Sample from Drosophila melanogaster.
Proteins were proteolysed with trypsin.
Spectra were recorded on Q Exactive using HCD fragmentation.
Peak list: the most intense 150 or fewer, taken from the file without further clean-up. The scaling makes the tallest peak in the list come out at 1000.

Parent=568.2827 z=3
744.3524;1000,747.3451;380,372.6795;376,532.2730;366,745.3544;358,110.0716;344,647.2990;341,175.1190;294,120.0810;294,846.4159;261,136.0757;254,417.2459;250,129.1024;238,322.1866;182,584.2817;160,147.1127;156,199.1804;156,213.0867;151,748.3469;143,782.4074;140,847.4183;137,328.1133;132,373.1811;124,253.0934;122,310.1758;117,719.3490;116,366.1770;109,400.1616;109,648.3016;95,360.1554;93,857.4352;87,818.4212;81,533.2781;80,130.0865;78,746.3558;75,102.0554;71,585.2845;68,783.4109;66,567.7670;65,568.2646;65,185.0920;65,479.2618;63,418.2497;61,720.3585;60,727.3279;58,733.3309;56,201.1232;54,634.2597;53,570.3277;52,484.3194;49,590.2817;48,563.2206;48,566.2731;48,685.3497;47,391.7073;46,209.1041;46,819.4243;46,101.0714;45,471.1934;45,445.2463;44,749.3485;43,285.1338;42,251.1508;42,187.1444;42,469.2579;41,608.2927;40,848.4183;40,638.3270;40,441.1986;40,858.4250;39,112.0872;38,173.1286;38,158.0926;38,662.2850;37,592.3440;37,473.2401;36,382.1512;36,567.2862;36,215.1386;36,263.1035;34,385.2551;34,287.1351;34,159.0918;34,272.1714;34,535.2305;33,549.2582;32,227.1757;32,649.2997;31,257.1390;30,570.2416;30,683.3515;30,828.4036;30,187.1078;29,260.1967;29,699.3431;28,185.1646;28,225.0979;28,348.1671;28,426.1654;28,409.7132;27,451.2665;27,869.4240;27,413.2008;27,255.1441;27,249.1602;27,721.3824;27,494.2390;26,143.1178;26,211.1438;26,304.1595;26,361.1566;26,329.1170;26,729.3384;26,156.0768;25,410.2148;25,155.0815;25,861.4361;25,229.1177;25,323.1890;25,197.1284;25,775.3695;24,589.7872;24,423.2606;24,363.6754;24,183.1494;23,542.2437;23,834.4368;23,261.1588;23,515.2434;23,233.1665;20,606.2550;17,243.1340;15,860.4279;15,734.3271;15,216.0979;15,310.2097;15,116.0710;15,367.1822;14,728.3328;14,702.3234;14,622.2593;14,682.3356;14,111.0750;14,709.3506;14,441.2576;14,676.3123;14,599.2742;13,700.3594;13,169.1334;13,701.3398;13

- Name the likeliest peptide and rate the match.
  LAHFDYVLPDDLER (prob. 90%)

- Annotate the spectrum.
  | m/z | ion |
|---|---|
| 102.0554 | E immonium |
| 110.0716 | H immonium |
| 111.0750 | H immonium isotope |
| 112.0872 | R-NH3 immonium |
| 120.0810 | F immonium |
| 136.0757 | Y immonium |
| 158.0926 | y1-NH3 |
| 175.1190 | y1 |
| 183.1494 | internal-LP-CO |
| 185.0920 | internal-PD-CO |
| 201.1232 | internal-DL-CO |
| 209.1041 | internal-AH |
| 211.1438 | internal-LP |
| 213.0867 | internal-PD |
| 215.1386 | internal-LE-CO |
| 229.1177 | internal-DL |
| 243.1340 | internal-LE |
| 257.1390 | internal-HF-CO |
| 263.1035 | internal-FD |
| 285.1338 | internal-HF |
| 287.1351 | y2-NH3 |
| 304.1595 | y2 |
| 310.2097 | internal-VLP |
| 322.1866 | b3 |
| 323.1890 | b3 isotope |
| 328.1133 | internal-PDD |
| 329.1170 | internal-PDD isotope |
| 363.6754 | y6-H2O++ |
| 372.6795 | y6++ |
| 373.1811 | y6++ isotope |
| 400.1616 | internal-HFD |
| 417.2459 | y3 |
| 418.2497 | y3 isotope |
| 426.1654 | internal-FDY |
| 441.1986 | internal-LPDD |
| 441.2576 | a4 |
| 469.2579 | b4 |
| 515.2434 | y4-NH3 |
| 532.2730 | y4 |
| 533.2781 | y4 isotope |
| 563.2206 | internal-HFDY |
| 566.2731 | b5-H2O |
| 570.2416 | internal-PDDLE |
| 584.2817 | b5 |
| 585.2845 | b5 isotope |
| 647.2990 | y5 |
| 648.3016 | y5 isotope |
| 649.2997 | y5 2nd isotope |
| 682.3356 | y11-H2O++ |
| 719.3490 | a6 |
| 720.3585 | a6 isotope |
| 727.3279 | y6-NH3 |
| 728.3328 | y6-NH3 isotope |
| 729.3384 | b6-H2O |
| 744.3524 | y6 |
| 745.3544 | y6 isotope |
| 746.3558 | y6 2nd isotope |
| 747.3451 | b6 |
| 748.3469 | b6 isotope |
| 749.3485 | b6 2nd isotope |
| 818.4212 | a7 |
| 819.4243 | a7 isotope |
| 828.4036 | b7-H2O |
| 846.4159 | b7 |
| 847.4183 | b7 isotope |
| 848.4183 | b7 2nd isotope |
| 857.4352 | y7 |

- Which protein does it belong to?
  Activated Cdc42 kinase Ack (Ack, Q9VZI2), residues 43 to 56.